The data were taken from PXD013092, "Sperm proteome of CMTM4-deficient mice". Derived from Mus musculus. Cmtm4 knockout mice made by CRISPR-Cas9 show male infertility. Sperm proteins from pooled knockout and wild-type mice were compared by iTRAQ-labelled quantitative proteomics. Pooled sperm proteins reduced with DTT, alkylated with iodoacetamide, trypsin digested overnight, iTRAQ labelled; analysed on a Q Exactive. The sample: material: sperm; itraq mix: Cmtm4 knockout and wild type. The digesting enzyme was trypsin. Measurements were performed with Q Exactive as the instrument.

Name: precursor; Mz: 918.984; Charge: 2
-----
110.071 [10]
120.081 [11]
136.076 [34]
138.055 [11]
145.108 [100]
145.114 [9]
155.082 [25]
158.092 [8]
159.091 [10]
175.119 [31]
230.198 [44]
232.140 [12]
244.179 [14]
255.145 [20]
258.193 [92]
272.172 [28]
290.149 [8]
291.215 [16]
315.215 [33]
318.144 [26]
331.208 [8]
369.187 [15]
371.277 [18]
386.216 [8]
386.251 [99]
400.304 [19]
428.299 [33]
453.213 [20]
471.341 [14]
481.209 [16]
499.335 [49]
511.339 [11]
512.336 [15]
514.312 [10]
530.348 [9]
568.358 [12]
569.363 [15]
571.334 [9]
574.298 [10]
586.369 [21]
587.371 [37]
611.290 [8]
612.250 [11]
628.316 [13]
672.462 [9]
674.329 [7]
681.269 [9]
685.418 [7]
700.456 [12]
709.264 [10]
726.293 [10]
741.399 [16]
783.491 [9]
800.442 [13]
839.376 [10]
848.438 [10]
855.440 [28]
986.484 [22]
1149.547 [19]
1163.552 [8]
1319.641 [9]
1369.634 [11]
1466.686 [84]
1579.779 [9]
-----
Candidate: [iTRAQ4plex]-LLPGYYMNLNQNPR
Confidence: almost certain, 99%
Molecular formula: C80[13C]3H129N22[15N]O22S
Calculated mass: 1835.9474 Da
Share of listed intensity explained: 50%
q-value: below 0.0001
Neutral mass: 1835.953 Da
Peaks accounted for:
-----
110.071 [10] n/a
120.081 [11] n/a
136.076 [34] imm(Y)
138.055 [11] n/a
145.108 [100] tag ion
145.114 [9] n/a
155.082 [25] n/a
158.092 [8] y1-NH3
159.091 [10] n/a
175.119 [31] y1
230.198 [44] a1
232.140 [12] n/a
244.179 [14] n/a
255.145 [20] y2-NH3
258.193 [92] b1
272.172 [28] y2
290.149 [8] n/a
291.215 [16] n/a
315.215 [33] n/a
318.144 [26] int(PGY)
331.208 [8] n/a
369.187 [15] y3-NH3
371.277 [18] b2
386.216 [8] y3
386.251 [99] n/a
400.304 [19] n/a
428.299 [33] n/a
453.213 [20] n/a
471.341 [14] n/a
481.209 [16] int(PGYY)
499.335 [49] n/a
511.339 [11] n/a
512.336 [15] n/a
514.312 [10] n/a
530.348 [9] n/a
568.358 [12] n/a
569.363 [15] n/a
571.334 [9] n/a
574.298 [10] n/a
586.369 [21] n/a
587.371 [37] n/a
611.290 [8] y5-NH3
612.250 [11] int(PGYYM)
628.316 [13] y5
672.462 [9] n/a
674.329 [7] n/a
681.269 [9] n/a
685.418 [7] n/a
700.456 [12] n/a
709.264 [10] n/a
726.293 [10] int(PGYYMN)
741.399 [16] y6
783.491 [9] n/a
800.442 [13] n/a
839.376 [10] n/a
848.438 [10] n/a
855.440 [28] y7
986.484 [22] y8
1149.547 [19] y9
1163.552 [8] n/a
1319.641 [9] n/a
1369.634 [11] y11
1466.686 [84] y12
1579.779 [9] y13
-----